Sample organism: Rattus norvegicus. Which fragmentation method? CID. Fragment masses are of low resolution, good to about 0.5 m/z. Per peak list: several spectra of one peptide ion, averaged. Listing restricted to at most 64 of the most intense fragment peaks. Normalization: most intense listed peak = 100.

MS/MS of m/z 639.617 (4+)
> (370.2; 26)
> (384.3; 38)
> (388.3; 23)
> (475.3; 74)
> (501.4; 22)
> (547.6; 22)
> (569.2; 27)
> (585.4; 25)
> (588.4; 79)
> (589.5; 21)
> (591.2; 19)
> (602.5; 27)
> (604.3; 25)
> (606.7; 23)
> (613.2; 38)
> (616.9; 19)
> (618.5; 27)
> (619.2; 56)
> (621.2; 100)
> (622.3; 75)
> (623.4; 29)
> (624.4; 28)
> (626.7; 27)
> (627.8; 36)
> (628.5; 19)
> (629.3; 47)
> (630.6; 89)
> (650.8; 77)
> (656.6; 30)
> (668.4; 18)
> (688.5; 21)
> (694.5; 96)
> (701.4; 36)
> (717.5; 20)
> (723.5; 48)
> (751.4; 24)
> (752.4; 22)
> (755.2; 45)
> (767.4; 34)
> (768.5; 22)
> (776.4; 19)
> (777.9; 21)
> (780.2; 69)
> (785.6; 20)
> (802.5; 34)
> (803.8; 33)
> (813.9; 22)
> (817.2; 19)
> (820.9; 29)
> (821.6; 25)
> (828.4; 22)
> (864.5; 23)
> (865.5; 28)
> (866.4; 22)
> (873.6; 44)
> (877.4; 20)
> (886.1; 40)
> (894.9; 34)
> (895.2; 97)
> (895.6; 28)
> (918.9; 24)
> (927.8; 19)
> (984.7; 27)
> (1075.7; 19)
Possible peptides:
- NPDKNVVFSPLSISAALTILSLGAK - 99%
Modifications: none | Share of listed intensity explained: 33% | Bond coverage: 13 of 24 | Taxon: Rattus norvegicus | Residues whose order the peaks leave open: N1-N5, P10-S12, I13-A15, L22-K25
Fragment ions:
> (370.2; 26) = y4-H2O
> (384.3; 38) = b7^2
> (388.3; 23) = y4
> (475.3; 74) = y5
> (501.4; 22) = b9^2
> (547.6; 22) = n/a
> (569.2; 27) = b5
> (585.4; 25) = n/a
> (588.4; 79) = y6
> (589.5; 21) = y6 13C
> (591.2; 19) = n/a
> (602.5; 27) = n/a
> (604.3; 25) = n/a
> (606.7; 23) = n/a
> (613.2; 38) = n/a
> (616.9; 19) = n/a
> (618.5; 27) = n/a
> (619.2; 56) = n/a
> (621.2; 100) = n/a
> (622.3; 75) = n/a
> (623.4; 29) = n/a
> (624.4; 28) = n/a
> (626.7; 27) = n/a
> (627.8; 36) = n/a
> (628.5; 19) = n/a
> (629.3; 47) = y13^2
> (630.6; 89) = n/a
> (650.8; 77) = n/a
> (656.6; 30) = n/a
> (668.4; 18) = b6
> (688.5; 21) = n/a
> (694.5; 96) = n/a
> (701.4; 36) = y7
> (717.5; 20) = n/a
> (723.5; 48) = n/a
> (751.4; 24) = n/a
> (752.4; 22) = n/a
> (755.2; 45) = n/a
> (767.4; 34) = b7
> (768.5; 22) = b7 13C
> (776.4; 19) = n/a
> (777.9; 21) = y16^2
> (780.2; 69) = n/a
> (785.6; 20) = b15^2
> (802.5; 34) = y8
> (803.8; 33) = n/a
> (813.9; 22) = n/a
> (817.2; 19) = n/a
> (820.9; 29) = b16^2
> (821.6; 25) = y17^2
> (828.4; 22) = n/a
> (864.5; 23) = n/a
> (865.5; 28) = n/a
> (866.4; 22) = n/a
> (873.6; 44) = n/a
> (877.4; 20) = b17^2
> (886.1; 40) = n/a
> (894.9; 34) = n/a
> (895.2; 97) = y18^2
> (895.6; 28) = n/a
> (918.9; 24) = n/a
> (927.8; 19) = n/a
> (984.7; 27) = b19^2
> (1075.7; 19) = b21-H2O^2